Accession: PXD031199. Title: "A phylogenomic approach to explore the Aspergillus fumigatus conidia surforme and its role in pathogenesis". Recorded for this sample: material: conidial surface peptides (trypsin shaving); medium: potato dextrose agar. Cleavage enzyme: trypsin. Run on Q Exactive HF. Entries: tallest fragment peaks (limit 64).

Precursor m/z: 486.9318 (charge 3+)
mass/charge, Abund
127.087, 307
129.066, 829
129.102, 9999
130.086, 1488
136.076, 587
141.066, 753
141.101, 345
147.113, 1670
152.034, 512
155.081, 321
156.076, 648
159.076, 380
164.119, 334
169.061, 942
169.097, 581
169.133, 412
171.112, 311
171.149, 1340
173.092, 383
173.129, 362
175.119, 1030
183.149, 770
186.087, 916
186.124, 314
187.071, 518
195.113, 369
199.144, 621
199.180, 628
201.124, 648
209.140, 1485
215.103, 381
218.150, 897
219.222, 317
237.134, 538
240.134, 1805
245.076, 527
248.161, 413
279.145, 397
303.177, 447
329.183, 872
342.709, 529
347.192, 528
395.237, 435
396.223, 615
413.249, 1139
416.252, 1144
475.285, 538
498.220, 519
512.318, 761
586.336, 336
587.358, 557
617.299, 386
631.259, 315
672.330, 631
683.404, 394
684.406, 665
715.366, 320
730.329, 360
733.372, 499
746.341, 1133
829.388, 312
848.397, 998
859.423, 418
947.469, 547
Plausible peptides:
- GQKVVVDEEKEAK (confidence 99%)
Modifications: none
Precursor error: +0.7 ppm
Explained intensity: 47%
Bonds covered: 9 of 12
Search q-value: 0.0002
Observed mass: 1457.774 Da
Order taken from the database: G1-Q2, K3-V4
Ion assignments:
mz,ion
129.102,y1-H2O
147.113,y1
130.086,y1-NH3
413.249,b4
848.397,y7
169.061,b2-NH3
186.087,b2
218.150,y2
329.183,y3-H2O
512.318,b5
201.124,y2-NH3
396.223,b4-NH3
947.469,y8
475.285,y4
347.192,y3
733.372,y6
395.237,b4-H2O
715.366,y6-H2O
Apparently also in the isolation window: IIENAEGAR [z=2] - y1 175.119, y3 303.177, y6 617.299, y7 746.341, y8 859.423